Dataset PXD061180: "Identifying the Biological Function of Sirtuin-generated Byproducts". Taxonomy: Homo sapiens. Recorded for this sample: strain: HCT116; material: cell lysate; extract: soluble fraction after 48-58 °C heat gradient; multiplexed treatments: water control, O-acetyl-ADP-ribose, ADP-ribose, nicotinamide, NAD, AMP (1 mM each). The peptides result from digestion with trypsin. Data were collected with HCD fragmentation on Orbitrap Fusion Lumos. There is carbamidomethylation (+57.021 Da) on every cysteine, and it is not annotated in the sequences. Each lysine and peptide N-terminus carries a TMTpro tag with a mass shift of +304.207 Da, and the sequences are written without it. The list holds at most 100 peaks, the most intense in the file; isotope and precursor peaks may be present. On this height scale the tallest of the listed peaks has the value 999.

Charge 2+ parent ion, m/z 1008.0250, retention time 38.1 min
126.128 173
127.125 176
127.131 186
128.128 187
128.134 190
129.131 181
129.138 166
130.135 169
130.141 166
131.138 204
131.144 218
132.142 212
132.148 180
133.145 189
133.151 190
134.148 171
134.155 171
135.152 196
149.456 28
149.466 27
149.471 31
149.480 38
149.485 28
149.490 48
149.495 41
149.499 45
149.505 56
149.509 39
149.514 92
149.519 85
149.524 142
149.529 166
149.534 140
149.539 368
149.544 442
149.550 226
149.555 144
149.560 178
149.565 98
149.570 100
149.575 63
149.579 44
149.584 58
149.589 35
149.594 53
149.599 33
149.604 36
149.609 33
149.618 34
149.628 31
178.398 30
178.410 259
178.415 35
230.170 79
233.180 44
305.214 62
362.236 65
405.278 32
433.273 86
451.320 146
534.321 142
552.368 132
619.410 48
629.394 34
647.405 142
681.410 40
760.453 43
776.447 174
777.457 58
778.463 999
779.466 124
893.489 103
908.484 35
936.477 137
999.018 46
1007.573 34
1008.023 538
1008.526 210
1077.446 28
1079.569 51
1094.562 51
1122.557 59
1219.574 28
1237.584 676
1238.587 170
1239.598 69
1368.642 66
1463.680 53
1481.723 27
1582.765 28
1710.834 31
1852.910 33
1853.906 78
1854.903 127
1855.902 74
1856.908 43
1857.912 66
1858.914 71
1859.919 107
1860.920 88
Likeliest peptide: GATIECWDPETK (99%)
Elemental formula: C76[13C]14H141N17[15N]4O28S; Share of listed intensity explained: 66%; Cleavages seen: 11 of 11; Protein match: DENN domain-containing protein 4C (DENND4C, Q5VZ89); Organism: Homo sapiens; Precursor neutral mass: 2014.035 Da; Specificity: one end was not made by the enzyme; Order not shown by the fragments: none
Annotated peaks:
| m/z | ion |
|---|---|
| 778.463 | y(4) |
| 1237.584 | b(8) |
| 1008.023 | parent 2+ |
| 131.144 | reporter |
| 132.142 | reporter |
| 1008.526 | parent 2+ M+1 |
| 131.138 | reporter |
| 135.152 | reporter |
| 128.134 | reporter |
| 133.151 | reporter |
| 133.145 | reporter |
| 128.128 | reporter |
| 127.131 | reporter |
| 129.131 | reporter |
| 132.148 | reporter |
| 127.125 | reporter |
| 776.447 | b(5) |
| 126.128 | reporter |
| 134.155 | reporter |
| 134.148 | reporter |
| 1238.587 | b(8) M+1 |
| 130.135 | reporter |
| 129.138 | reporter |
| 130.141 | reporter |
| 451.320 | y(1) |
| 647.405 | b(4) |
| 534.321 | b(3) |
| 936.477 | b(6) |
| 552.368 | y(2) |
| 779.466 | y(4) M+1 |
| 893.489 | y(5) |
| 433.273 | b(2) |
| 1239.598 | b(8) M+2 |
| 1368.642 | y(8) |
| 362.236 | b(1) |
| 305.214 | intact tag |
| 1122.557 | b(7) |
| 777.457 | b(5) M+1 |
| 1463.680 | b(10) |
| 1094.562 | a(7) |
| 1079.569 | y(6) |
| 619.410 | a(4) |
| 999.018 | parent-H2O 2+ |
| 760.453 | y(4)-H2O |
| 681.410 | y(3) |
| 908.484 | a(6) |
| 629.394 | b(4)-H2O |
| 405.278 | a(2) |
| 1582.765 | y(10) |
| 1219.574 | b(8)-H2O |
| 1481.723 | y(9) |